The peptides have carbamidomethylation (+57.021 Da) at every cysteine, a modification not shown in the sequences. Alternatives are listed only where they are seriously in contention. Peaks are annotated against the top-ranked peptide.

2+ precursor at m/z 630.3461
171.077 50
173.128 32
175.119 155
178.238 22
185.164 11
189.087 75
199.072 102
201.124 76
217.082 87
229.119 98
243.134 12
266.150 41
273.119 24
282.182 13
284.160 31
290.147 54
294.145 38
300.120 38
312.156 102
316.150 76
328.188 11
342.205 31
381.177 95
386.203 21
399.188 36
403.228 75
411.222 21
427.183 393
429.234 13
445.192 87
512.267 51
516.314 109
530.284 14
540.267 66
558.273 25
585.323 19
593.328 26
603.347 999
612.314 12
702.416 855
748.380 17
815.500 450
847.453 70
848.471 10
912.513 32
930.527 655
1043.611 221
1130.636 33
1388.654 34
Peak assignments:
  175.12 y1 +R
  290.15 y2 +D
  403.23 y3 +I
  516.31 y4 +L
  603.35 y5 +S
  702.42 y6 +V
  815.50 y7 +L
  930.53 y8 +D
  1043.61 y9 +L
  1130.64 y10 +S
  217.08 b2 +ES
  445.19 b4 +LD
  558.27 b5 +L
  273.12 y2-NH3
  386.20 y3-NH3
  912.51 y8-H2O
  199.07 b2-H2O
  312.16 b3-H2O
  427.18 b4-H2O
  540.27 b5-H2O
  189.09 a2
  530.28 a5
  173.13 int(SL-CO)
  201.12 int(SL)
  229.12 int(LD)
  316.15 int(SLD)
  328.19 int(DLV)
  342.21 int(LDL)
  429.23 int(SLDL)
First choice: ESLDLVSLIDR (confidence 99%)
Chemical formula: C54H94N14O20 | Monoisotopic mass: 1258.6769 Da | Mass error: +0.6 ppm | Backbone bonds with an ion: 10 of 10 | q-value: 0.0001 | From protein: E3 ubiquitin-protein ligase (LOC113500132, A0A7E5W7Z3) | Residues: 281-291 | Species: Trichoplusia ni | Neutral mass: 1258.678 Da | Order not fixed by the main ion series: none

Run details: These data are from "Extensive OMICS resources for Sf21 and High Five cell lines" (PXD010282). Species in the dataset: Spodoptera frugiperda and Trichoplusia ni. Enzymatic digestion was performed using trypsin. Charge deconvolution was applied to those fragments whose charge was readable.